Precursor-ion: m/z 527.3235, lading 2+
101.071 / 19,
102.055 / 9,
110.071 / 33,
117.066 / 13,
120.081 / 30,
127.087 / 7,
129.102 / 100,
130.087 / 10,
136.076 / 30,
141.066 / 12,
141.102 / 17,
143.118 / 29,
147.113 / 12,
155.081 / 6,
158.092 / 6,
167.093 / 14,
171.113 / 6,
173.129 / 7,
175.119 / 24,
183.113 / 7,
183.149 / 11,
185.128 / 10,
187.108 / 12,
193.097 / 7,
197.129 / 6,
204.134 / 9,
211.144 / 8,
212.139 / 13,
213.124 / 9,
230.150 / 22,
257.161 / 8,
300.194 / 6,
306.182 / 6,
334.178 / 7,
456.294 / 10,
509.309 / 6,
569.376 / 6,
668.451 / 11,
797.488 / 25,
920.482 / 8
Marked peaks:
175.119: y1
456.294: y4
569.376: y5
668.451: y6
797.488: y7
257.161: b2
158.092: y1-NH3
101.071: a1
102.055: immonium E
Top hit: [Carbamidomethyl]-AKEVLPAIR (moderate, 70%)
Measured neutral mass: 1052.632 Da

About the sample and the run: The sample is from Homo sapiens. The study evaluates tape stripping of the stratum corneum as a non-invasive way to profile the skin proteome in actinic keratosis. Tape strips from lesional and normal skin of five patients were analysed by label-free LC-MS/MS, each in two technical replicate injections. Recorded for this sample: material: skin stratum corneum (tape strip); clinical group: actinic keratosis lesion. The proteins underwent trypsin digestion. The peptide ions were fragmented by HCD; the mass spectrometer was Q Exactive.